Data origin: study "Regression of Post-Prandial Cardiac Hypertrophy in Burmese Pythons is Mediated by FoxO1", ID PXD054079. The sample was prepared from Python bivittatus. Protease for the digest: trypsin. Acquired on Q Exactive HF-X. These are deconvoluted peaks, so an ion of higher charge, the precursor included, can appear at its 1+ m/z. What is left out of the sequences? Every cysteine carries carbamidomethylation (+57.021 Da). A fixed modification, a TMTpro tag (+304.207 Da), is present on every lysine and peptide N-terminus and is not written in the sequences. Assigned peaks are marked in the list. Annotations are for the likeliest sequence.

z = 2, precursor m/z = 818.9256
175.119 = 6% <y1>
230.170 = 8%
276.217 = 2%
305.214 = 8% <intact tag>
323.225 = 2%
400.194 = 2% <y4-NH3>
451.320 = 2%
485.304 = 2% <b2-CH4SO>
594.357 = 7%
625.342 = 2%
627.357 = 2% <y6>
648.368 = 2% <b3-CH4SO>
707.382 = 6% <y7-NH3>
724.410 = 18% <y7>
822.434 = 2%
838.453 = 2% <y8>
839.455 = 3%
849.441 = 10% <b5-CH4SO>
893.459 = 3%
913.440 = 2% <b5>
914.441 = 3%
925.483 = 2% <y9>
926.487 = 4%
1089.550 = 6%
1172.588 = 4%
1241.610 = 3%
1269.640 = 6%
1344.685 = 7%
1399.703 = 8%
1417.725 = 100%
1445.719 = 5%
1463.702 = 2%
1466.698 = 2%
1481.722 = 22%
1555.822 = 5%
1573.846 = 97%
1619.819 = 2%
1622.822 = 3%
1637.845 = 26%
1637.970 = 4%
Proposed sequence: PM[+15.9949]YSNPPINGAR
Reliability: 0.80
Competing matches: P[+15.9949]MYSNPPINGAR (0.10)
Source protein: Aspartate aminotransferase (GOT2, A0A9F2R7H5); Protein positions: 308-319; Protein's organism: Python bivittatus